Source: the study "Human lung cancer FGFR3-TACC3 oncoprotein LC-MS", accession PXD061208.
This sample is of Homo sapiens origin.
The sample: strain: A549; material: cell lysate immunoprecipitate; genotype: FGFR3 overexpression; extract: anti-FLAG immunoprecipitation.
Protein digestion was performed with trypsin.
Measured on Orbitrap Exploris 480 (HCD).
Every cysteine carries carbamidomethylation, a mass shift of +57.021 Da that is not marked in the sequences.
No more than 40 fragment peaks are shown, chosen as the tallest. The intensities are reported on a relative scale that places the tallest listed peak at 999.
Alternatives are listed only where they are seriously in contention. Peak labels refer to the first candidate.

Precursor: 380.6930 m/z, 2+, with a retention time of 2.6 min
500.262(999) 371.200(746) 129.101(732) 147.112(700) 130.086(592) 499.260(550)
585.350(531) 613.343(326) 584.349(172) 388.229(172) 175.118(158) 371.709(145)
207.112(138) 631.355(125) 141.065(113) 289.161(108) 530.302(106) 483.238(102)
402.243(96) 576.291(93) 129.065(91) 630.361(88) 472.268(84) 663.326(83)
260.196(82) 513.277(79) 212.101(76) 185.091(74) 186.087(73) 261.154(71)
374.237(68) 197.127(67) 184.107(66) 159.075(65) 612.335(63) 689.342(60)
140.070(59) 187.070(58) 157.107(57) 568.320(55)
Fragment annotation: y1-H2O 129.101, y1-NH3 130.086, y1 147.112, a2 159.075, b2 187.070, y2 261.154, y3 374.237, y6 689.342
First choice: ADEALNK (98%)
Mods: none; Theoretical neutral mass: 759.3763 Da; Error: -6.4 ppm; Protein: DNA mismatch repair protein Msh6 (MSH6, P52701)